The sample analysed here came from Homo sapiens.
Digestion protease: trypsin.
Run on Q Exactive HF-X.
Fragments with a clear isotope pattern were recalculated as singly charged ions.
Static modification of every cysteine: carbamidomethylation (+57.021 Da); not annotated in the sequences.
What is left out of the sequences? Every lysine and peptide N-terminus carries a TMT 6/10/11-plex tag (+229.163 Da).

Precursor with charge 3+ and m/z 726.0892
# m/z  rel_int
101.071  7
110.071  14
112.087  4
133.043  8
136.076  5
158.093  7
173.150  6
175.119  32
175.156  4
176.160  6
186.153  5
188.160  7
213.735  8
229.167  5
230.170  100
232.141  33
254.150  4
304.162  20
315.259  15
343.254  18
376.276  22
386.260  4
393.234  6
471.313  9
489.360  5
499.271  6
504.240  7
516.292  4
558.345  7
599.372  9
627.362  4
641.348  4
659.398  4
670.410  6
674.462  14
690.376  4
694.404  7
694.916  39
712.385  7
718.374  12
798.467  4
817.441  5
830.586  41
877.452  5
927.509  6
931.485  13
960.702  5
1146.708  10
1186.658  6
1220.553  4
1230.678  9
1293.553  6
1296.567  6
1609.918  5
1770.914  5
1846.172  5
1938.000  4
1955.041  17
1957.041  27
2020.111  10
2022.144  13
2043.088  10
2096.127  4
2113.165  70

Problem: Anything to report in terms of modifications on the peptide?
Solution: Negative.

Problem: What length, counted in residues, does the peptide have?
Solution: Number of residues: 14.

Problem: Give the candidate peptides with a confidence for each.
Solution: LGGTCVNVGCVPKK
Chance of being right: 99%

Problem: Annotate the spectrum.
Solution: 376.28: y(1) | 830.59: y(3) | 1146.71: y(6) | 343.25: b(1) | 558.35: b(4) | 718.37: b(5) | 817.44: b(6) | 931.49: b(7) | 315.26: a(1) | 690.38: a(5) | 133.04: imm C(cam) | 230.17: whole tag

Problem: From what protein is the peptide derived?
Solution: Glutathione reductase, mitochondrial (GSR, P00390), residues 98 to 111.

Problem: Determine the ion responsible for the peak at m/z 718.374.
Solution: At m/z 718.374 the ion is b(5), which denotes the first 5 residues (LGGTC), charge 1+.

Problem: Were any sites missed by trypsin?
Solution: The missed-cleavage count is 1, with no cut after K13.

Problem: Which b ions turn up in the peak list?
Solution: b1, b4, b5, b6 and b7.